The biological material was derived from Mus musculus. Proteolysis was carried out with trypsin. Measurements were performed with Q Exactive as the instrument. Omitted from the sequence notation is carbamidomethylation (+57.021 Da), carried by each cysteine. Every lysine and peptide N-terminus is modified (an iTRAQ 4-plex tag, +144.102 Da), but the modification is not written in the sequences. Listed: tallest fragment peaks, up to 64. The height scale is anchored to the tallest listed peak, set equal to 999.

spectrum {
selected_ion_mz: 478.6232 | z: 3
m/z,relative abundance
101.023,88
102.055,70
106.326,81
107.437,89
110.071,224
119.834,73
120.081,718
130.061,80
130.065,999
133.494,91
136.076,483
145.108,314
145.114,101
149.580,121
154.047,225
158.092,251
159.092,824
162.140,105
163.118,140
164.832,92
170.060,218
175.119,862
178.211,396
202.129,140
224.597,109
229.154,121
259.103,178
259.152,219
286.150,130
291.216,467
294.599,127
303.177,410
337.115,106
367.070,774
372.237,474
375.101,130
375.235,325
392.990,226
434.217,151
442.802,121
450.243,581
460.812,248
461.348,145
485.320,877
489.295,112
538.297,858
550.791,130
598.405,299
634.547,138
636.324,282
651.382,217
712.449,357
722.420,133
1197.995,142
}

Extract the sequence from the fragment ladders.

Precursor m/z = 478.6232, charge = 3+, neutral mass = 1432.848 Da.

The y series is read from the C-terminus and starts from water plus a proton (19.018):
y1 175.119: +156.101 = R
y3 375.235: +200.116 = perhaps L/I + S, or T + V (order unknown)
y4 538.297: +163.062 = Y
y5 651.382: +113.085 = L/I
y6 722.420: +71.038 = A
End of the y ladder to MH+: 711.44 = an unread stretch

b series, read from the N-terminus, beginning at a proton (1.007):
b1 259.152: +258.145 = N with the terminal +144.10
b2 372.237: +113.085 = L/I
b3 485.320: +113.083 = L/I
b4 598.405: +113.085 = L/I
b5 712.449: +114.044 = N

These singly charged ions give only part of the sequence: NLLLNALY[200.116]R. Leu and Ile weigh the same, so both are written L.

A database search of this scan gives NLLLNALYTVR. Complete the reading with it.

TV weighs 200.116, for the gap of 200.116.
Its calculated mass is 1432.852 Da, and the precursor gives 1432.848.

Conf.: almost certain, 99%
Peaks accounted for:
* 175.119 = y1
* 375.235 = y3
* 538.297 = y4
* 651.382 = y5
* 722.420 = y6
* 259.152 = b1
* 372.237 = b2
* 485.320 = b3
* 598.405 = b4
* 712.449 = b5
* 158.092 = y1-17
* 136.076 = immonium Y
* 145.108 = whole tag